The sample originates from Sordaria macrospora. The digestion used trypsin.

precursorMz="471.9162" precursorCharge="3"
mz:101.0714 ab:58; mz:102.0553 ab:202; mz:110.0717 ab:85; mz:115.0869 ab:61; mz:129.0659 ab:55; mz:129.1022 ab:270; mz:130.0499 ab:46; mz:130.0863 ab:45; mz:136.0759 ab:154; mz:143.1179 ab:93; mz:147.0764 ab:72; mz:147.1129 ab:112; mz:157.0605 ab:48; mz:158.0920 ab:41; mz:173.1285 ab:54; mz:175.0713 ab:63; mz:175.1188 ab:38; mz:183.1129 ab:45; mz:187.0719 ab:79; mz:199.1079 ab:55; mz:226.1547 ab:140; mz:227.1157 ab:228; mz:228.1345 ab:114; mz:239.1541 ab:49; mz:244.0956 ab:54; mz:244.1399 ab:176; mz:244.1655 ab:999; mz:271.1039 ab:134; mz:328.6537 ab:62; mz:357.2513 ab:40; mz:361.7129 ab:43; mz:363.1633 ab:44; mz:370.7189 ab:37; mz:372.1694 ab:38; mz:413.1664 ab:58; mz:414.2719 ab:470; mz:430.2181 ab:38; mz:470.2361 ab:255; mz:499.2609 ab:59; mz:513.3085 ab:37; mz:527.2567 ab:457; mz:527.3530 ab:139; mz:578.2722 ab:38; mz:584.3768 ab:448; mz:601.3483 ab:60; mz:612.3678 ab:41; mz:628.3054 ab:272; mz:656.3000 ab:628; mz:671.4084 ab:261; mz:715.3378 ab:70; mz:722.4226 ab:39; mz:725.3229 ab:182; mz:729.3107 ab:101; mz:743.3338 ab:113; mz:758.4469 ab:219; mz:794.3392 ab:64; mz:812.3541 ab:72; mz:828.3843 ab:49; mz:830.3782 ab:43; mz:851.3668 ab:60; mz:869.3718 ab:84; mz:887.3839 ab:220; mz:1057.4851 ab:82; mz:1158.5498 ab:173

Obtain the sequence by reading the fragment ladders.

The uncharged mass of the precursor at m/z 471.9162 (3+) is 1412.727 Da.

y series, read from the C-terminus, beginning at water plus a proton (19.018):
y1 147.1129: +128.0951 = K
y2 244.1655: +97.0526 = P
y3 357.2513: +113.0858 = L/I
y4 414.2719: +57.0206 = G
y5 527.3530: +113.0811 = L/I
y6 584.3768: +57.0238 = G
y7 671.4084: +87.0316 = S
y8 758.4469: +87.0385 = S
Delta mass, final y ion to intact peptide (MH+): 655.29 = an open gap

We read the b series from the N-terminus, starting from a proton (1.007):
b2 244.1399: +243.1326 = a gap that could be D + K, or R + S
b4 470.2361: +226.0962 = a gap that could be E + P
b5 527.2567: +57.0206 = G
b6 656.3000: +129.0433 = E
b7 743.3338: +87.0338 = S
b9 887.3839: +144.0501 = a gap that could be G + S
b11 1057.4851: +170.1012 = a gap that could be A + V, or G + L/I
Step from the final b ion to the whole peptide (MH+ - H2O): 338.24 = an open gap

Partial sequence: (243.1326 Da)(226.0962 Da)GESSGLGLPK. Leu and Ile weigh the same, so both are written L.

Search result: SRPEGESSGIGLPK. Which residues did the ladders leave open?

243.1326 Da is SR, whose residues add up to 243.133.
226.0962 Da is PE, whose residues add up to 226.095.
Whole peptide: calculated 1412.726 Da, measured 1412.727.

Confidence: 99%
What each peak is: 147.11 -> y1, 244.17 -> y2, 357.25 -> y3, 414.27 -> y4, 527.35 -> y5, 584.38 -> y6, 671.41 -> y7, 758.45 -> y8, 244.14 -> b2, 470.24 -> b4, 527.26 -> b5, 656.30 -> b6, 328.65 -> b6^2, 743.33 -> b7, 372.17 -> b7^2, 887.38 -> b9, 1057.49 -> b11, 129.10 -> y1-18, 130.09 -> y1-17, 226.15 -> y2-18, 370.72 -> y8-18^2, 227.12 -> b2-17, 725.32 -> b7-18, 363.16 -> b7-18^2, 812.35 -> b8-18, 869.37 -> b9-18, 499.26 -> a5, 628.31 -> a6, 715.34 -> a7, 147.08 -> int SS-28, 157.06 -> int SS-18, 175.07 -> int SS, 187.07 -> int EG, 228.13 -> int GIG, 413.17 -> int PEGE, 102.06 -> immonium E